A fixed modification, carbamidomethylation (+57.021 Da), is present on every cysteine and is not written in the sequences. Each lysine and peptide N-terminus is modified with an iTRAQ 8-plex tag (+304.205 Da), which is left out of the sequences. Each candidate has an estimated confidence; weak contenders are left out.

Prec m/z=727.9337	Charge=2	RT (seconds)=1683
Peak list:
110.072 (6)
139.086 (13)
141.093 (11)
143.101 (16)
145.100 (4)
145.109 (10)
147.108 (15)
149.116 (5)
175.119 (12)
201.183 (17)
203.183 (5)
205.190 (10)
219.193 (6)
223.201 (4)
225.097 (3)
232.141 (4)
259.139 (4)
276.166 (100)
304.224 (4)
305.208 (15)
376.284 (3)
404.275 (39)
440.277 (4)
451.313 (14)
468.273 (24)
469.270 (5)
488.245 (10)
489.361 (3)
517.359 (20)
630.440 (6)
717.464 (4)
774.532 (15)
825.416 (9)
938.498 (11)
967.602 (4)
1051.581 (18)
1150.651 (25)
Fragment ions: {"y1 +R": 175.119, "y2 +T": 276.166, "y4 +PD": 488.245, "y7 +SHL": 825.416, "y8 +I": 938.498, "y9 +L": 1051.581, "b1 +V": 404.275, "b2 +L": 517.359, "b3 +I": 630.440, "b4 +S": 717.464, "b6 +HL": 967.602, "y2-NH3": 259.139, "a1": 376.284, "a2": 489.361, "internal-SH": 225.097, "H immonium": 110.072, "whole tag": 305.208}
Likeliest peptide: VLISHLPDTR
Estimated confidence: confident
PTMs: only the fixed ones; Calculated monoisotopic mass: 1453.8560 Da; Error: -2.1 ppm; Explained intensity: 56%; Bonds covered: 7 of 9; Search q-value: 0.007

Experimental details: The protease here was trypsin. Analysis was carried out on Q Exactive.